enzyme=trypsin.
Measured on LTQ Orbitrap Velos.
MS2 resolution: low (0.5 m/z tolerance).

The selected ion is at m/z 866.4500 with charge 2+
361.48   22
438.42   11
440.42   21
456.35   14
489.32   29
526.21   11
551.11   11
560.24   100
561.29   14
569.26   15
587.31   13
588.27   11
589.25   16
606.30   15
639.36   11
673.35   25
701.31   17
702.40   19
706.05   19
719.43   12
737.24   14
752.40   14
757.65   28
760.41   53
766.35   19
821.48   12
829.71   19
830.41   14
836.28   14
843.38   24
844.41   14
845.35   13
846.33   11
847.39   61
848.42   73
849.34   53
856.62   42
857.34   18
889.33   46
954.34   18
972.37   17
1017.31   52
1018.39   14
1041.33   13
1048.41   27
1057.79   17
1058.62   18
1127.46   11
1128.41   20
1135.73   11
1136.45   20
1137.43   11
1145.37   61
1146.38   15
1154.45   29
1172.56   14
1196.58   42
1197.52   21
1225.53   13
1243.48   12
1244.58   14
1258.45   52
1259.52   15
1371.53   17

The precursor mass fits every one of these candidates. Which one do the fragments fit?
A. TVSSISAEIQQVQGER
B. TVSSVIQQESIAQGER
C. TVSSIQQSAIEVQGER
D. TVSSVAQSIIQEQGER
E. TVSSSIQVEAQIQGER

Final answer: B, TVSSVIQQESIAQGER. Match counts for b and y ions: 8 for A, 16 for B, 8 for C, 9 for D and 5 for E.

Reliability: 99%
Assigned peaks: y4 at 489.32, y5 at 560.24, y5 13C at 561.29, b6-H2O at 569.26, b6 at 587.31, y6 at 673.35, y7 at 760.41, y14^2 at 766.35, b8 at 843.38, b8 13C at 844.41, precursor-H2O^2 at 857.34, y8 at 889.33, b9-H2O at 954.34, b9 at 972.37, y9 at 1017.31, y9 13C at 1018.39, y10-H2O at 1127.46, y10 at 1145.37, y10 13C at 1146.38, b11 at 1172.56, b12-H2O at 1225.53, b12 at 1243.48, y11 at 1258.45, y11 13C at 1259.52, b13 at 1371.53